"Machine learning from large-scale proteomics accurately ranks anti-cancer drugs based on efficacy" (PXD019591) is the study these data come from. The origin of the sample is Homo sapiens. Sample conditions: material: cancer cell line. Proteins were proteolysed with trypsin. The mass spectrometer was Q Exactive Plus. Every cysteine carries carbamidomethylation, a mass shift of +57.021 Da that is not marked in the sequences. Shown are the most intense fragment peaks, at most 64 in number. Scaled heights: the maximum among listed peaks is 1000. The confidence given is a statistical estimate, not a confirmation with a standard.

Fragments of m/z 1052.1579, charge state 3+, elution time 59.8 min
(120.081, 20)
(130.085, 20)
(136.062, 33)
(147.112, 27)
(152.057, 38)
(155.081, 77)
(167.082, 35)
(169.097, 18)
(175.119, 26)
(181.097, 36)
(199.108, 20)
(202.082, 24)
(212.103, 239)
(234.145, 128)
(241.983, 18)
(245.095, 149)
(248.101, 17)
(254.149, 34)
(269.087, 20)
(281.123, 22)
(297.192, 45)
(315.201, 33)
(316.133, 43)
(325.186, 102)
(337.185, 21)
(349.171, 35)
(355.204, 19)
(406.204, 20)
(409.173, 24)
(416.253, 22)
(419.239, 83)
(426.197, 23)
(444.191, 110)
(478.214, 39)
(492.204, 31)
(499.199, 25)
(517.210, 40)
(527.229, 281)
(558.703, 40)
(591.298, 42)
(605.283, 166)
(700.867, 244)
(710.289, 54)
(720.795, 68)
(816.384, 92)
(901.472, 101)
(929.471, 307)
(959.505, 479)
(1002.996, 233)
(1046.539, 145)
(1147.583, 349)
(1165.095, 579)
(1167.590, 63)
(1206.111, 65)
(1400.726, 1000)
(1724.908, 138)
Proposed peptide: NSPM[+15.9949]AQT[+79.9663]PPCHLPNIPGVTSPGTLIEDSK
Est. probability: 85%
Runners-up: NS[+79.9663]PM[+15.9949]AQTPPCHLPNIPGVTSPGTLIEDSK (5%)
These differ only in where the modification sits.
PTMs: oxidation on M4 and phosphorylation on T7 | Formula: C131H213N36O48PS2 | Error: +0.2 ppm | Bond coverage: 13 of 28 | Order not fixed by the main ion series: N1-S2, P3-A5, Q6-T7, P8-L12, P13-I15, P16-V18, P21-L24
What each peak is (top candidate): y1-NH3 = 130.085 | y1 = 147.112 | internal PG = 155.081 | b2 = 202.082 | internal PN = 212.103 | y2 = 234.145 | internal PM[+15.9949] = 245.095 | internal PGV = 254.149 | b3-H2O = 281.123 | internal PM[+15.9949]A = 316.133 | internal LPN = 325.186 | y3 = 349.171 | internal PM[+15.9949]AQ = 444.191 | y4 = 478.214 | internal PPCH = 492.204 | b5-H2O = 499.199 | b5 = 517.210 | y5 = 591.298 | internal PPCHL = 605.283 | y14^2 = 700.867 | y9 = 959.505 | y10 = 1046.539 | y11 = 1147.583 | y22^2 = 1165.095 | y14 = 1400.726 | y17 = 1724.908